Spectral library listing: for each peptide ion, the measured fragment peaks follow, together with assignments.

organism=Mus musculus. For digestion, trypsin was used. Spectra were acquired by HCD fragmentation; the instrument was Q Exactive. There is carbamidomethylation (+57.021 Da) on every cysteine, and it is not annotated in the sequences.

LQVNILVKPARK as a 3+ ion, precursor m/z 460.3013
101.071;10 "immonium Q" / 102.055;14 / 110.072;17 / 115.050;17 /
120.081;22 / 129.102;75 "y1-H2O" / 130.086;28 "y1-NH3" / 131.118;69 /
133.043;12 / 136.076;52 / 141.102;12 / 142.123;11 /
145.097;12 / 147.113;59 "y1" / 173.092;12 / 173.128;15 /
175.119;14 / 183.113;20 / 187.144;19 / 197.128;10 /
199.180;11 / 200.139;27 "internal QV-CO" / 201.123;11 / 208.095;12 /
211.107;13 / 214.118;48 "internal VN" / 215.139;17 / 225.123;16 "b2-NH3" /
228.134;35 "internal QV" / 242.149;49 "b2" / 260.197;30 / 262.150;20 /
325.149;12 / 327.202;29 "internal VNI" / 373.281;27 / 406.281;13 "y7²⁺" /
410.239;12 / 438.233;17 "b4-NH3" / 440.285;11 "internal VNIL" / 446.718;11 /
462.820;16 "y8²⁺" / 471.303;68 "y4" / 484.311;10 / 502.322;31 /
504.287;23 / 505.337;17 / 519.842;33 "y9²⁺" / 538.293;11 /
551.318;11 "b5-NH3" / 560.849;15 / 569.376;100 "y10²⁺" / 599.399;46 "y5" /
617.369;14 / 624.404;16 / 624.893;70 "y11-NH3²⁺" / 633.410;24 "y11²⁺" /
665.389;17 / 698.466;54 "y6" / 732.396;22 / 779.427;22 /
811.549;40 "y7" / 892.429;34 / 924.630;10 "y8" / 1038.677;14 "y9"
Match probability: 99%

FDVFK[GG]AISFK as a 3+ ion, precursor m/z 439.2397
103.054;2 / 115.050;5 / 120.081;100 "immonium F" / 123.117;1 /
129.102;13 "y1-H2O" / 130.086;7 "y1-NH3" / 141.102;7 / 147.113;17 "y1" /
157.133;2 "internal AI-CO" / 165.102;1 / 185.128;2 "internal AI" / 187.107;12 "internal DV-CO" /
191.118;3 / 207.112;4 / 214.118;1 / 215.103;3 "internal DV" /
217.097;9 / 219.149;6 "internal VF-CO" / 235.107;16 "a2" / 247.144;2 "internal VF" /
254.150;1 "internal AIS-H2O" / 263.102;22 "b2" / 271.140;3 / 272.160;1 "internal AIS" /
276.170;3 "y2-H2O" / 286.187;1 "internal K[GG]A-CO" / 294.181;9 "y2" / 314.180;3 "internal K[GG]A" /
316.165;1 / 334.176;1 "a3" / 347.217;1 / 362.170;9 "b3" /
375.729;5 / 381.213;22 "y3" / 390.213;2 "y9³⁺" / 404.236;1 "y6²⁺" /
420.754;2 / 449.264;6 / 461.249;1 "internal FK[GG]A" / 470.287;1 /
477.773;5 "y7²⁺" / 481.243;1 "a4" / 489.283;2 "internal VFK[GG]" / 494.298;11 "y4" /
498.795;2 / 509.238;1 "b4" / 527.802;3 / 565.334;20 "y5" /
601.332;1 / 693.428;2 / 750.449;2 / 807.473;5 "y6" /
840.496;2 / 897.521;2 / 954.540;3 "y7"
Match probability: 99%